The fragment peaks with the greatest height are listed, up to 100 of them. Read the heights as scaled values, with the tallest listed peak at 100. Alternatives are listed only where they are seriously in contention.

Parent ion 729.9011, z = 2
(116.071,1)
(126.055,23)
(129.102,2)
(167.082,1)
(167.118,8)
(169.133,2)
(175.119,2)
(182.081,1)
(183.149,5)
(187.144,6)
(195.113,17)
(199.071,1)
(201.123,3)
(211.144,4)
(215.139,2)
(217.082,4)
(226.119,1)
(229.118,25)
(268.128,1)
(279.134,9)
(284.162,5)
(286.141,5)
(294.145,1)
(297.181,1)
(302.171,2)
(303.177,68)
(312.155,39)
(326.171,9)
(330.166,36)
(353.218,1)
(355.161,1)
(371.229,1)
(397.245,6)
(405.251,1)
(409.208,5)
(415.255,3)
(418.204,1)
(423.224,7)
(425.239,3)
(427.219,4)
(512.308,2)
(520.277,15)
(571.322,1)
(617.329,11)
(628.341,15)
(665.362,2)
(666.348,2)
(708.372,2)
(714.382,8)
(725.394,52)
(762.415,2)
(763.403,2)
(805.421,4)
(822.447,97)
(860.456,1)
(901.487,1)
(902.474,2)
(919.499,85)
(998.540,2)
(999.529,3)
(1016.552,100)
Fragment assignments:
1016.55,y9
822.45,y7
919.50,y8
303.18,y2
725.39,y6
312.16,b3-H2O
330.17,b3
229.12,b2
195.11,internal-PP
520.28,internal-PPPLD
628.34,y5
617.33,internal-PPPPLD
326.17,internal-PLD
167.12,internal-PP-CO
423.22,internal-PPLD
187.14,internal-TL-CO
183.15,internal-LP-CO
217.08,internal-DT
427.22,internal-DTLP
211.14,internal-LP
805.42,y7-NH3
425.24,b4-H2O
999.53,y9-NH3
201.12,a2
175.12,y1
902.47,y8-NH3
215.14,internal-TL
708.37,y6-NH3
998.54,y9-H2O
302.17,a3
199.07,internal-DT-H2O
901.49,y8-H2O
418.20,y3
405.25,internal-LPPP
Best match: LDTLPPPPPLDQR
Chance of being right: 99%
Chemical formula: C66H107N17O20
Calculated monoisotopic mass: 1457.7878 Da
Precursor error: -0.1 ppm
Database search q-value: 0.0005

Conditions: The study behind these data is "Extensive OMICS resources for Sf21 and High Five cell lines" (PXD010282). Organisms in this study: Spodoptera frugiperda and Trichoplusia ni. Sample details: strain: Sf21; material: cells; extract: tryptic peptides, high pH reversed-phase prefractionated; method: MaxQuant Andromeda peak list, HCD FTMS. Peptides were generated by digestion with trypsin. Peaks come from MaxQuant's processed lists, in which most multiply charged fragments are given as 1+.